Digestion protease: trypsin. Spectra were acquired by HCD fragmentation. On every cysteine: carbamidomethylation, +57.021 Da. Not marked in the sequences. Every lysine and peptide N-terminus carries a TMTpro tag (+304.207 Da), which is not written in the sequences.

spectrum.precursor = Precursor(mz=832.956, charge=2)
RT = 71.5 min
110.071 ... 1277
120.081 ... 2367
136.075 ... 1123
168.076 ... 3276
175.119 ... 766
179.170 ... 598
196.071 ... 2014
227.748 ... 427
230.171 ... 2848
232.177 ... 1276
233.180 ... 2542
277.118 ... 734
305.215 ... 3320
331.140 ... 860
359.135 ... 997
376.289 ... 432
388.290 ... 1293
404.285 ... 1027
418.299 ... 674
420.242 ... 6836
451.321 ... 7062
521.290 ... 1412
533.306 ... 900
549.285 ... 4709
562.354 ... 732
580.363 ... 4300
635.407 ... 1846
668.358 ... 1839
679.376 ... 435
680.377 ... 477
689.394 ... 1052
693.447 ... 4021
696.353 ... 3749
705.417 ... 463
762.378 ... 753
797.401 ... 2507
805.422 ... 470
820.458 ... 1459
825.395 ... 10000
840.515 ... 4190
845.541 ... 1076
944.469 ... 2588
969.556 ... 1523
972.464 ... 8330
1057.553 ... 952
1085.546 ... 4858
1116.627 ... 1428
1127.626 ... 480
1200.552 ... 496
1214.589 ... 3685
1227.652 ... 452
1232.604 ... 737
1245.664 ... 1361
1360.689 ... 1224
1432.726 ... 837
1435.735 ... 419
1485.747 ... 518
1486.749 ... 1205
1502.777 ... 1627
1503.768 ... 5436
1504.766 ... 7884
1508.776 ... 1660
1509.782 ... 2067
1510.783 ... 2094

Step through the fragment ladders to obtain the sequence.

The neutral mass of the precursor (m/z 832.956, 2+) is 1663.897 Da.

y series, C-terminal end first, starting from the mass of water plus a proton (19.018):
y1 451.321: +432.303 = K(+304.21)
y2 580.363: +129.042 = E
y3 693.447: +113.084 = L/I
y4 840.515: +147.068 = F
y5 969.556: +129.041 = E
y6 1116.627: +147.071 = F
y7 1245.664: +129.037 = E
From: last y ion; to: whole peptide (MH+); difference: 419.24 = D with the terminal +304.21

We read the b series from the N-terminus, starting from a proton (1.007):
b1 420.242: +419.235 = D with the terminal +304.21
b2 549.285: +129.043 = E
b3 696.353: +147.068 = F
b4 825.395: +129.042 = E
b5 972.464: +147.069 = F
b6 1085.546: +113.082 = L/I
b7 1214.589: +129.043 = E
How far from the last b ion to MH+ minus water? 432.31 = K(+304.21)

Peptide match DEFEFLEK; calc. mass 1663.895 Da. The mass differences alone cannot distinguish L from I.

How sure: almost certain
Matched peaks:
ion	m/z
imm. F	120.081
internal-EF	277.118
cleaved tag	305.215
b(1)	420.242
y(1)	451.321
a(2)	521.290
b(2)	549.285
y(2)-H2O	562.354
y(2)	580.363
a(3)	668.358
y(3)	693.447
b(3)	696.353
a(4)	797.401
b(4)	825.395
y(4)	840.515
a(5)	944.469
y(5)	969.556
b(5)	972.464
a(6)	1057.553
b(6)	1085.546
y(6)	1116.627
b(7)	1214.589
y(7)-H2O	1227.652
y(7)	1245.664